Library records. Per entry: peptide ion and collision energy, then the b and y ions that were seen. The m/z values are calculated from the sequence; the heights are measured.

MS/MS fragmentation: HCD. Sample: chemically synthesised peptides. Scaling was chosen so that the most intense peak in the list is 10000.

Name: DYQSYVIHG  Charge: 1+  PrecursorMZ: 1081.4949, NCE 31
m/z: 213.0982; height: 10000; assignment: y2 / m/z: 279.0975; height: 1078; assignment: b2 /
m/z: 326.1823; height: 3823; assignment: y3 / m/z: 407.1561; height: 2761; assignment: b3 /
m/z: 425.2507; height: 1403; assignment: y4 / m/z: 494.1881; height: 3398; assignment: b4 /
m/z: 588.3140; height: 544; assignment: y5 / m/z: 657.2515; height: 2150; assignment: b5 /
m/z: 675.3461; height: 613; assignment: y6 / m/z: 756.3199; height: 3074; assignment: b6 /
m/z: 869.4039; height: 441; assignment: b7 / m/z: 966.4680; height: 323; assignment: y8 /
m/z: 1006.4629; height: 1068; assignment: b8

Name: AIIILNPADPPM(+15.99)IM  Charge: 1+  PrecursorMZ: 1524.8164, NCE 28
m/z: 185.1284; height: 108; assignment: b2 / m/z: 298.2125; height: 626; assignment: b3 /
m/z: 410.1778; height: 82; assignment: y3 / m/z: 411.2966; height: 1111; assignment: b4 /
m/z: 507.2306; height: 445; assignment: y4 / m/z: 524.3807; height: 474; assignment: b5 /
m/z: 604.2833; height: 10000; assignment: y5 / m/z: 638.4236; height: 555; assignment: b6 /
m/z: 719.3102; height: 540; assignment: y6 / m/z: 735.4763; height: 98; assignment: b7 /
m/z: 806.5134; height: 66; assignment: b8 / m/z: 887.4001; height: 2230; assignment: y8 /
m/z: 921.5404; height: 252; assignment: b9 / m/z: 1001.4431; height: 221; assignment: y9 /
m/z: 1018.5931; height: 55; assignment: b10 / m/z: 1375.7654; height: 57; assignment: b13

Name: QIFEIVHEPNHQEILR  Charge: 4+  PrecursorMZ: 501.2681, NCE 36
m/z: 175.1190; height: 3943; assignment: y1 / m/z: 242.1499; height: 875; assignment: b2 /
m/z: 288.2030; height: 1065; assignment: y2 / m/z: 398.2272; height: 3186; assignment: y6++ /
m/z: 401.2871; height: 2185; assignment: y3 / m/z: 424.8863; height: 1997; assignment: y10+++ /
m/z: 455.2487; height: 1139; assignment: y7++ / m/z: 457.9091; height: 1772; assignment: y11+++ /
m/z: 503.7751; height: 3042; assignment: y8++ / m/z: 530.3297; height: 5757; assignment: y4 /
m/z: 568.2964; height: 946; assignment: y9++ / m/z: 636.8258; height: 3982; assignment: y10++ /
m/z: 658.3882; height: 5879; assignment: y5 / m/z: 686.3600; height: 1152; assignment: y11++ /
m/z: 742.9020; height: 798; assignment: y12++ / m/z: 795.4471; height: 1030; assignment: y6 /
m/z: 1006.5428; height: 10000; assignment: y8 / m/z: 1135.5854; height: 932; assignment: y9

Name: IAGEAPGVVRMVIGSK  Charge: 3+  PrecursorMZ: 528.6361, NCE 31
m/z: 147.1128; height: 836; assignment: y1 / m/z: 185.1284; height: 2474; assignment: b2 /
m/z: 234.1448; height: 406; assignment: y2 / m/z: 242.1499; height: 428; assignment: b3 /
m/z: 291.1663; height: 1100; assignment: y3 / m/z: 371.1925; height: 73; assignment: b4 /
m/z: 404.2504; height: 462; assignment: y4 / m/z: 442.2296; height: 98; assignment: b5 /
m/z: 523.3130; height: 110; assignment: y10++ / m/z: 571.8394; height: 5615; assignment: y11++ /
m/z: 607.3579; height: 3486; assignment: y12++ / m/z: 634.3593; height: 71; assignment: y6 /
m/z: 671.8792; height: 563; assignment: y13++ / m/z: 700.3900; height: 10000; assignment: y14++ /
m/z: 735.9085; height: 7305; assignment: y15++ / m/z: 790.4604; height: 174; assignment: y7 /
m/z: 889.5288; height: 320; assignment: y8 / m/z: 988.5972; height: 72; assignment: y9 /
m/z: 1045.6187; height: 282; assignment: y10 / m/z: 1142.6714; height: 1285; assignment: y11 /
m/z: 1180.6506; height: 198; assignment: b12 / m/z: 1213.7085; height: 96; assignment: y12

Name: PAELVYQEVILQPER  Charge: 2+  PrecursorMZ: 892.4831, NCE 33
m/z: 169.0972; height: 4075; assignment: b2 / m/z: 175.1190; height: 1890; assignment: y1 /
m/z: 298.1397; height: 8125; assignment: b3 / m/z: 401.2143; height: 3638; assignment: y3 /
m/z: 411.2238; height: 8936; assignment: b4 / m/z: 510.2922; height: 2074; assignment: b5 /
m/z: 529.2729; height: 1697; assignment: y4 / m/z: 642.3569; height: 2068; assignment: y5 /
m/z: 673.3555; height: 797; assignment: b6 / m/z: 755.4410; height: 2042; assignment: y6 /
m/z: 854.5094; height: 2037; assignment: y7 / m/z: 930.4567; height: 920; assignment: b8 /
m/z: 983.5520; height: 2651; assignment: y8 / m/z: 1029.5251; height: 590; assignment: b9 /
m/z: 1111.6106; height: 3582; assignment: y9 / m/z: 1274.6740; height: 10000; assignment: y10 /
m/z: 1373.7423; height: 3525; assignment: y11 / m/z: 1486.8264; height: 1194; assignment: y12 /
m/z: 1615.8690; height: 693; assignment: y13

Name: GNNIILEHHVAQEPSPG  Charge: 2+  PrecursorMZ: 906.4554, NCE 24
m/z: 172.0717; height: 312; assignment: b2 / m/z: 173.0921; height: 8066; assignment: y2 /
m/z: 260.1241; height: 1318; assignment: y3 / m/z: 286.1146; height: 1660; assignment: b3 /
m/z: 357.1768; height: 8110; assignment: y4 / m/z: 399.1987; height: 2218; assignment: b4 /
m/z: 486.2195; height: 2208; assignment: y5 / m/z: 512.2827; height: 1055; assignment: b5 /
m/z: 599.8200; height: 323; assignment: b11++ / m/z: 614.2780; height: 821; assignment: y6 /
m/z: 625.3668; height: 411; assignment: b6 / m/z: 663.8493; height: 1604; assignment: b12++ /
m/z: 685.3151; height: 1339; assignment: y7 / m/z: 707.3597; height: 391; assignment: y13++ /
m/z: 728.3706; height: 6982; assignment: b13++ / m/z: 754.4094; height: 536; assignment: b7 /
m/z: 763.9017; height: 410; assignment: y14++ / m/z: 776.8970; height: 2849; assignment: b14++ /
m/z: 820.4130; height: 10000; assignment: b15++ / m/z: 820.9232; height: 4771; assignment: y15++ /
m/z: 868.9394; height: 585; assignment: b16++ / m/z: 891.4683; height: 764; assignment: b8 /
m/z: 921.4424; height: 716; assignment: y9 / m/z: 1028.5272; height: 1088; assignment: b9 /
m/z: 1058.5013; height: 1361; assignment: y10 / m/z: 1127.5956; height: 2922; assignment: b10 /
m/z: 1187.5439; height: 1066; assignment: y11 / m/z: 1198.6327; height: 2344; assignment: b11 /
m/z: 1300.6281; height: 2432; assignment: y12 / m/z: 1326.6913; height: 3411; assignment: b12 /
m/z: 1413.7122; height: 1760; assignment: y13 / m/z: 1455.7339; height: 8188; assignment: b13 /
m/z: 1639.8187; height: 499; assignment: b15 / m/z: 1640.8391; height: 272; assignment: y15

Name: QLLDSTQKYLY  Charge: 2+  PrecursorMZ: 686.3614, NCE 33
m/z: 182.0812; height: 10000; assignment: y1 / m/z: 242.1499; height: 5078; assignment: b2 /
m/z: 295.1652; height: 3804; assignment: y2 / m/z: 355.2340; height: 3276; assignment: b3 /
m/z: 539.2824; height: 1398; assignment: b9++ / m/z: 586.3235; height: 2395; assignment: y4 /
m/z: 622.3321; height: 1489; assignment: y10++ / m/z: 815.4298; height: 1219; assignment: y6 /
m/z: 914.4942; height: 1271; assignment: b8 / m/z: 1017.4888; height: 1738; assignment: y8 /
m/z: 1077.5575; height: 1641; assignment: b9 / m/z: 1130.5729; height: 2373; assignment: y9